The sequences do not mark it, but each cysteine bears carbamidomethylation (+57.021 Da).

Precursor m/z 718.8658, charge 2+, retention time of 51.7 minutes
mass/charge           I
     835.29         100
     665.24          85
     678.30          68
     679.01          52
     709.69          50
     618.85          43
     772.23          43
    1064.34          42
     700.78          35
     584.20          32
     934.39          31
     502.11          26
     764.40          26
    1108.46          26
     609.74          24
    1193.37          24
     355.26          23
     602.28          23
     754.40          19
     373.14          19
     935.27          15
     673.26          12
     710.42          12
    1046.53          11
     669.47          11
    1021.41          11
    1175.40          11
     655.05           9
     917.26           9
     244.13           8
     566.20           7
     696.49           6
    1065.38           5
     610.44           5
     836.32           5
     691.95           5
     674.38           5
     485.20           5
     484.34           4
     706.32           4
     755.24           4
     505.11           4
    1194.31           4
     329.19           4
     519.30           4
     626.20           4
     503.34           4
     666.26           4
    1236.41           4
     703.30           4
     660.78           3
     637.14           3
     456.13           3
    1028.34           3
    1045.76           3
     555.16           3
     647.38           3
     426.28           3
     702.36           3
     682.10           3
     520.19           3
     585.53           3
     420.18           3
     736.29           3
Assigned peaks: y(2) 244.13 | y(3) 373.14 | y(4) 502.11 | y(5) 665.24 | y(6) 764.40 | y(7) 835.29 | y(8) 934.39 | y(9) 1021.41 | y(10) 1108.46 | y(11)++ 618.85 | b(3) 329.19 | b(6) 602.28 | b(7) 673.26 | b(8) 772.23 | b(10) 1064.34 | b(11) 1193.37 | y(11)-H2O++ 609.74 | b(6)-H2O 584.20 | b(8)-H2O 754.40 | b(10)-H2O 1046.53 | b(11)-H2O 1175.40 | prec-H2O++ 709.69 | y(5) isotope 666.26 | b(7) isotope 674.38 | y(7) isotope 836.32 | y(8) isotope 935.27 | b(10) isotope 1065.38 | b(11) isotope 1194.31
Putative IDs:
1. SLQSSVAVYEEPK, probability 0.99
Calculated monoisotopic mass: 1435.7195 Da
Error: -1.7 ppm
Intensity explained: 69%
Organism: Rattus norvegicus
Residues whose order the peaks leave open: S1-L2, P12-K13

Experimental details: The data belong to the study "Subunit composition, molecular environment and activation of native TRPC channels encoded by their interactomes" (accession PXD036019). Organisms in this study: Mus musculus and Rattus norvegicus. Enzymatic digestion was performed using trypsin. The spectra were recorded with CID fragmentation. Fragment m/z values are accurate only to about 0.5.